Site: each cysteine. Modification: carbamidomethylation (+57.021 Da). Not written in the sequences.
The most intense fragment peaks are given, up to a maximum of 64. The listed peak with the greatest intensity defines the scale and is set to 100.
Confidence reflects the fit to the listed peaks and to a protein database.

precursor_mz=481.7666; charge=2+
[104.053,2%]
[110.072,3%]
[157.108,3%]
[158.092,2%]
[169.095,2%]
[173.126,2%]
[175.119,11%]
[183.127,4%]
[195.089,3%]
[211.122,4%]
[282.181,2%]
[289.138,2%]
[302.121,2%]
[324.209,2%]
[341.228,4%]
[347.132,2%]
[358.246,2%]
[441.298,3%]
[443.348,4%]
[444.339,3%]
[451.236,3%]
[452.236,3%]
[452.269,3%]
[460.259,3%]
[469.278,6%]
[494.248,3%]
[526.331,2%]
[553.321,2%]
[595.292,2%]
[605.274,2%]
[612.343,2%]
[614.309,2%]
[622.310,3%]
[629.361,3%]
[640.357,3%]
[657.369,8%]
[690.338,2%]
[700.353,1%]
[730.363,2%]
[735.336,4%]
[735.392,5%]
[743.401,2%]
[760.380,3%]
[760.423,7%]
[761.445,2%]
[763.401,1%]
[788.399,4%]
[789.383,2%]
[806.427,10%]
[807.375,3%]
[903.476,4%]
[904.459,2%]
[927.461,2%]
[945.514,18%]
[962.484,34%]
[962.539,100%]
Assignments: {"y1+": 175.12, "y7+": 806.43, "b6+": 657.37, "a7+": 760.42, "b4+": 469.28, "y6+": 735.39, "b2-NH3+": 211.12, "b7+": 788.40, "b3+": 341.23, "b6-NH3+": 640.36, "a4+": 441.30, "y1-H2O+": 157.11, "b4-NH3+": 452.27, "y4+": 494.25, "y5+": 622.31, "y5-NH3+": 605.27, "y7-NH3+": 789.38, "imm. M": 104.05, "b3-NH3+": 324.21, "y1-NH3+": 158.09, "y2-NH3+": 289.14, "b5-NH3+": 553.32}
Top candidate: RALQTSMR (firm)
Observed mass: 961.519 Da

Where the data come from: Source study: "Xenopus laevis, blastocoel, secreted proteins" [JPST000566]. The sample was prepared from Xenopus laevis. Digestion of the proteins employed trypsin.